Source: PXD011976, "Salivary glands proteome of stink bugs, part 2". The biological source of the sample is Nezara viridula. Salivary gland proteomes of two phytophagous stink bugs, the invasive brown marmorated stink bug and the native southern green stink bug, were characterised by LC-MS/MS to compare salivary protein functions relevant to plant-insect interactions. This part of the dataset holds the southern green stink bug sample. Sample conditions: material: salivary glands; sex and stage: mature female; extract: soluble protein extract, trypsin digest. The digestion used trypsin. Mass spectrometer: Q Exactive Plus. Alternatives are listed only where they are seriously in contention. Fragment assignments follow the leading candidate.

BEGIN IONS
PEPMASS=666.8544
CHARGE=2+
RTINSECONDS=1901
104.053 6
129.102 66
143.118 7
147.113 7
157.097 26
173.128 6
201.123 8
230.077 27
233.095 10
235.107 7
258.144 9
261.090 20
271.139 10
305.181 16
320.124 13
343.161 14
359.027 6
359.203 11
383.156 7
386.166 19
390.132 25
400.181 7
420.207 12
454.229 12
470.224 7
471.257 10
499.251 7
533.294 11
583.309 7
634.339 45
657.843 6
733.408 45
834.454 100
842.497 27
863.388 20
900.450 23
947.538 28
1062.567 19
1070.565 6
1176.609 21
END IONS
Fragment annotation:
834.454,y8
129.102,a2
733.408,y7
634.339,y6
947.538,y9
230.077,int ND
157.097,b2
1176.609,y11
1062.567,y10
386.166,b4
305.181,y3
343.161,int NDL
420.207,y4
533.294,y5
471.257,a5
271.139,b3
201.123,y2-NH3
147.113,y1
499.251,b5
657.843,parent-H2O 2+
Candidate sequences:
1. GVNDLTVTLDSAK [high]
Theoretical neutral mass: 1331.6933 Da
Precursor mass error: +0.7 ppm
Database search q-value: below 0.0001
Precursor neutral mass: 1331.694 Da
Residues whose order the peaks leave open: G1-V2, S11-A12